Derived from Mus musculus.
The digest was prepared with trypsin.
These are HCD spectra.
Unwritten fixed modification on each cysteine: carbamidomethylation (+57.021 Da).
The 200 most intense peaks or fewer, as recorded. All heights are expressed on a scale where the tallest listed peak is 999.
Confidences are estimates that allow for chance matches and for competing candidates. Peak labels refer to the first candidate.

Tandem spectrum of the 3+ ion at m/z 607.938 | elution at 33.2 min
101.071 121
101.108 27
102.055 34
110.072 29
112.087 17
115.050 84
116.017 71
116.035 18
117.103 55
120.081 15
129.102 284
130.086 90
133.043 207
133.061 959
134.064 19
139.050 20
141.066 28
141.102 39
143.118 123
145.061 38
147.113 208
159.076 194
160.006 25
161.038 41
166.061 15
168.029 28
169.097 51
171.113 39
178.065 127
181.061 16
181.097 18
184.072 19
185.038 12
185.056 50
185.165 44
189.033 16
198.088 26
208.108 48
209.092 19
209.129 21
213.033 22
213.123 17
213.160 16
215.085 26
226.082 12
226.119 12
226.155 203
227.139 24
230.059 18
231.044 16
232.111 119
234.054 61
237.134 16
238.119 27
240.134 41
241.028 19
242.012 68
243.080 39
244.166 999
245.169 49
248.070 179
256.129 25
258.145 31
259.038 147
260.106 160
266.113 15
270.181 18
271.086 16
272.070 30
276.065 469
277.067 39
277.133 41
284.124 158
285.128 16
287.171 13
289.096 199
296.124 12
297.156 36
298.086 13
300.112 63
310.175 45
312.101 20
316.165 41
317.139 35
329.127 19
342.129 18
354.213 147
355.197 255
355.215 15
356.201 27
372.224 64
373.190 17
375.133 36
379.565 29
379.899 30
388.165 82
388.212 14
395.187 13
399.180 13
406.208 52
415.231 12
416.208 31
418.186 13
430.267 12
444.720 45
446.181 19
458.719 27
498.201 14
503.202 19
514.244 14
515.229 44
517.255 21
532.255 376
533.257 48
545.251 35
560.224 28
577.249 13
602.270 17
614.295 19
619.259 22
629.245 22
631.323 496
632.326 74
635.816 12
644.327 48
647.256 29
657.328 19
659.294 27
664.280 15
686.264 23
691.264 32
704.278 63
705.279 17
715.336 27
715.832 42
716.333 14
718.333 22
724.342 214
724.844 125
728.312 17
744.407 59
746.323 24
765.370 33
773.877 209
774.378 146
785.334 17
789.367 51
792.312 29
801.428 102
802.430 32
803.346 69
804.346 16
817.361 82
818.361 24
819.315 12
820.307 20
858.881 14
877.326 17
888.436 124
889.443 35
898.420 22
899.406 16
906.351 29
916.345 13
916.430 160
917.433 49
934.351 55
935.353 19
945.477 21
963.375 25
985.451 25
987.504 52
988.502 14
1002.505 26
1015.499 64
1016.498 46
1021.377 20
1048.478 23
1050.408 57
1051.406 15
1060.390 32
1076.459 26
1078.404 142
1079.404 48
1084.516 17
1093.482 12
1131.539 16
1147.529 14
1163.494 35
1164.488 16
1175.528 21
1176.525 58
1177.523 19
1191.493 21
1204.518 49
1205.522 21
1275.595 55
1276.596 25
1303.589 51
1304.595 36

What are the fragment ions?
- y1 +K, 147.113
- y2 +P, 244.166
- y3 +Q, 372.224
- y4 +C, 532.255
- y5 +V, 631.323
- y5^2+, 316.165
- y6 +I, 744.407
- y7 +G, 801.428
- y9 +GS, 945.477
- y10 +G, 1002.505
- y11 +E, 1131.539
- y12^2+ +R, 644.327
- y13^2+ +C, 724.342
- y14^2+ +V, 773.877
- b2 +DC, 276.065
- b3 +V, 375.133
- b5 +CR, 691.264
- b6 +E, 820.307
- b7 +G, 877.326
- b8 +G, 934.351
- b9 +S, 1021.377
- b10 +G, 1078.404
- b11 +I, 1191.493
- y1-H2O, 129.102
- y1-NH3, 130.086
- y2-H2O, 226.155
- y2-NH3, 227.139
- y3-H2O, 354.213
- y3-NH3, 355.197
- y4-H2O, 514.244
- y4-NH3, 515.229
- y5-NH3, 614.295
- y12-NH3^2+, 635.816
- y13-H2O^2+, 715.336
- y13-NH3^2+, 715.832
- y14-NH3^2+, 765.370
- b8-H2O, 916.345
- b10-H2O, 1060.390
- a2, 248.070
- a6, 792.312
- a8, 906.351
- a10, 1050.408
- a11, 1163.494
- prec-NH3^3+, 602.270
- internal GG, 115.050
- internal GI-CO, 143.118
- internal GS, 145.061
- internal GI, 171.113
- internal IV-CO, 185.165
- internal IV, 213.160
- internal QP, 226.119
- internal CV-CO, 232.111
- internal SGI-H2O, 240.134
- internal SGI, 258.145
- internal CV, 260.106
- internal GIV, 270.181
- internal CQ, 289.096
- internal CR, 317.139
- internal IVC, 373.190
- internal VCQ, 388.165
- internal VCR, 416.208
- internal CRE, 446.181
- internal CREG, 503.202
- internal VCRE, 545.251
- Q immonium, 101.071
- K immonium, 101.108
- E immonium, 102.055
- R-NH3 immonium, 112.087
- C(cam) immonium, 133.043
- y2 13C, 245.169
- b2 13C, 277.067
- y3-H2O 13C, 355.215
- y3-NH3 13C, 356.201
- y4 13C, 533.257
- y5 13C, 632.326
- y13-NH3^2+ 13C, 716.333
- y13^2+ 13C, 724.844
- y14^2+ 13C, 774.378
- y7 13C, 802.430
- b8 13C, 935.353
- a10 13C, 1051.406
- b10 13C, 1079.404
- a11 13C, 1164.488

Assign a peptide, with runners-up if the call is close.
* DCVCREGGSGIVCQPK (prob. 0.99)

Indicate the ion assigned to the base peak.
The signal at m/z 244.166 corresponds to y2, namely the last 2 residues (PK), charge 1+.

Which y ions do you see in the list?
y1, y2, y3, y4, y5, y6, y7, y9, y10, y11, y12, y13 and y14.